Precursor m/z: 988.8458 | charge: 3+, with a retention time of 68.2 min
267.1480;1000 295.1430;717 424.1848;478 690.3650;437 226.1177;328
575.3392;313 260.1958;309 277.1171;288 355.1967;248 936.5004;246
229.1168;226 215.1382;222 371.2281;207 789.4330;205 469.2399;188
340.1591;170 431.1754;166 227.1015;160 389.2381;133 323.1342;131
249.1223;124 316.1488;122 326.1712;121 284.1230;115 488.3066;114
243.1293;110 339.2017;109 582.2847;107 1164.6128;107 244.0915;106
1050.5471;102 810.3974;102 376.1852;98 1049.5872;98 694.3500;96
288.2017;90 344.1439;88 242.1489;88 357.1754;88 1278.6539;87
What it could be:
* FFEITPEKNPQLQDLDIFVN(deam)SVEIK (fairly confident)
Modifications: deamidation on N20; Molecular formula: C137H210N30O43; Monoisotopic mass: 2963.5168 Da; Mass error: -0.4 ppm; Backbone bonds with an ion: 11 of 24; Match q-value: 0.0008; Measured neutral mass: 2963.516 Da
Fragment ions: 267.15 (a2+), 295.14 (b2+), 424.18 (b3+), 690.37 (y6+), 226.12 (int PQ), 575.34 (y5+), 260.20 (y2+), 277.12 (int FE), 355.20 (int PEK), 936.50 (y8+), 229.12 (int DL), 215.14 (int IT), 371.23 (y3-H2O+), 789.43 (y7+), 469.24 (int PEKN), 340.16 (int NPQ), 431.18 (int N(deam)SVE), 227.10 (int PE), 389.24 (y3+), 249.12 (int FE-CO), 316.15 (int SVE), 488.31 (y4+), 339.20 (int PQL), 582.28 (int PQLQD), 1164.61 (y10+), 244.09 (int QD), 376.19 (int DIF), 1049.59 (y9+), 694.35 (int PEKNPQ), 344.14 (int DLD), 242.15 (int QL), 357.18 (int LQD)

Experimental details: The peptides come from proteins digested with trypsin. Peptides were fragmented with HCD.